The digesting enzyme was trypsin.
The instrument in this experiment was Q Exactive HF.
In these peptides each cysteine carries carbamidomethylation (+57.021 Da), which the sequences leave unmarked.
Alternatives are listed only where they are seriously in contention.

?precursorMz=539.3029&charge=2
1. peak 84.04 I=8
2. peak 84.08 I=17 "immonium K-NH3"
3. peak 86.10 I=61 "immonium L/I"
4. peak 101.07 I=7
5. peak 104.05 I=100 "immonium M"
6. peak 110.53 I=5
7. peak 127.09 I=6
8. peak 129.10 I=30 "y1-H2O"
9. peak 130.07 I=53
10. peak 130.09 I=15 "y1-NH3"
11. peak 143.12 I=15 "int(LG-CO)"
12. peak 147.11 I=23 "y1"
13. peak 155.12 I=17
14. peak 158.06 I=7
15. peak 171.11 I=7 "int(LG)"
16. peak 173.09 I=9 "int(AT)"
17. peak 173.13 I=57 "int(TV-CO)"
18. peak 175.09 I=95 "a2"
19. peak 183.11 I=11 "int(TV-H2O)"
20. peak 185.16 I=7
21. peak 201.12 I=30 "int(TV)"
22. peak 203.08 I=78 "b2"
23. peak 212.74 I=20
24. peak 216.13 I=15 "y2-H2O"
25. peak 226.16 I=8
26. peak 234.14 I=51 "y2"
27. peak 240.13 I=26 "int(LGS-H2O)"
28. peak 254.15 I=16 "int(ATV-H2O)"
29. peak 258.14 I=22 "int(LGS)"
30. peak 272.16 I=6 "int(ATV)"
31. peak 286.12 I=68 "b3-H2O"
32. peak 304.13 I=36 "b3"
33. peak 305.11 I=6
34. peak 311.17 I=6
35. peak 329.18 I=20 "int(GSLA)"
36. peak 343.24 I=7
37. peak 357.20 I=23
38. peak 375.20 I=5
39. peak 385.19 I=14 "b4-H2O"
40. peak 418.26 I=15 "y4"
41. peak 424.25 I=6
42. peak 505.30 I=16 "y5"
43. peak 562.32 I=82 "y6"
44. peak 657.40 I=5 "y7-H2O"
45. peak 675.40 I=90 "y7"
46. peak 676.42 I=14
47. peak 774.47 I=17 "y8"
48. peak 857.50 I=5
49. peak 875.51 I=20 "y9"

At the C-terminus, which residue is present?
It is lysine (K).

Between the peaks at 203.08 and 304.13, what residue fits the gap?
The two peaks differ by 101.05; this matches threonine (T), residue mass 101.05.

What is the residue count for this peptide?
11 residues.

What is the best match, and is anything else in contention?
MATVLGSLASK [99%]